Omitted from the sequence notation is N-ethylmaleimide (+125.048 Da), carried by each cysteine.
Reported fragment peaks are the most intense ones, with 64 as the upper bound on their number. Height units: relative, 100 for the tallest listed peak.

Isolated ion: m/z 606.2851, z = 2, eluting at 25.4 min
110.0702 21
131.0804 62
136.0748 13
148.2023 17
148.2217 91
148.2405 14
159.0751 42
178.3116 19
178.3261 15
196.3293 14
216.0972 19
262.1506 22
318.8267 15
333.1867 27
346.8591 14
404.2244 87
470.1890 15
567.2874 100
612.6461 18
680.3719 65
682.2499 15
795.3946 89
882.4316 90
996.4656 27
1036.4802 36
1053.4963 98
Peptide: SAGNSDLYAASR 99%
PTMs: none; Monoisotopic mass: 1210.5578 Da; Precursor mass error: -1.8 ppm; Share of listed intensity explained: 74%; Precursor neutral mass: 1210.556 Da; Specificity: one end was not made by the enzyme
Explained peaks: 131.0804 is a2 | 136.0748 is Y immonium | 159.0751 is b2 | 216.0972 is b3 | 262.1506 is y2 | 333.1867 is y3 | 404.2244 is y4 | 567.2874 is y5 | 680.3719 is y6 | 795.3946 is y7 | 882.4316 is y8 | 996.4656 is y9 | 1036.4802 is y10-NH3 | 1053.4963 is y10

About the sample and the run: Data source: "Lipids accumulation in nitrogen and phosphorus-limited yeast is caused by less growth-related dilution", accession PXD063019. Species listed for the study: Yarrowia lipolytica and Rhodotorula toruloides. Recorded for this sample: strain: IFO0880; material: cells; method: label-free data-dependent acquisition, Orbitrap Fusion Lumos. The protein sample was treated with trypsin for digestion. The method of fragmentation was HCD.